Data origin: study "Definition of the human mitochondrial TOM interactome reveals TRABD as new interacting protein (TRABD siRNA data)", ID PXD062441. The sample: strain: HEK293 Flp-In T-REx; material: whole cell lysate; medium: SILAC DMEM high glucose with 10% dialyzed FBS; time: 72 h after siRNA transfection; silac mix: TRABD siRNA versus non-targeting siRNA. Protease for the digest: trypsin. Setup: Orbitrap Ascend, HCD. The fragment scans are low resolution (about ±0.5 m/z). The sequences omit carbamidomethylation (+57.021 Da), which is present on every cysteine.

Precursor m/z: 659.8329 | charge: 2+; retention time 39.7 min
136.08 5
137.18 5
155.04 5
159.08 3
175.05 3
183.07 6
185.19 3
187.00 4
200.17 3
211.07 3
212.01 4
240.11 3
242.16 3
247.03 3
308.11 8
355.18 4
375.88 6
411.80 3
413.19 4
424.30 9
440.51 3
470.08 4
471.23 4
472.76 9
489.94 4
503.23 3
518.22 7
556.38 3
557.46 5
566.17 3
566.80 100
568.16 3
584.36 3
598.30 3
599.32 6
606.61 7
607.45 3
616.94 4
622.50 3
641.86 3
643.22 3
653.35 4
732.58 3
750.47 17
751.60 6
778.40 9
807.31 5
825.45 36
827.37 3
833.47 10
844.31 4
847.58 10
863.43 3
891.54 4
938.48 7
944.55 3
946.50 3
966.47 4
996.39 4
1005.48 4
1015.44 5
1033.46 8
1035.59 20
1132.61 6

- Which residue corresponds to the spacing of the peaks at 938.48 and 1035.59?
  Peak-to-peak difference 97.11; matches proline (P), residue mass 97.05.

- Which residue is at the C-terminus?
  K, lysine.

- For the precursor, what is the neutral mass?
  1317.651 Da [(m/z − 1.00728) × 2].

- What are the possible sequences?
  GEPPLPEEDLSK(+8.01) - 0.99

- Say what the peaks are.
  155.04 -> y1, 242.16 -> y2, 355.18 -> y3, 599.32 -> y5, 825.45 -> y7, 413.19 -> y7 2+, 938.48 -> y8, 1035.59 -> y9, 1132.61 -> y10, 566.80 -> y10 2+, 187.00 -> b2, 137.18 -> y1-H2O, 807.31 -> y7-H2O, 946.50 -> b9-H2O, 159.08 -> a2

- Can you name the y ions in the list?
  y1, y2, y3, y5, y7, y8, y9 and y10.

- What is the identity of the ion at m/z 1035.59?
  The identity of the m/z 1035.59 peak is y9: the last 9 residues (PLPEEDLSK), charge 1+.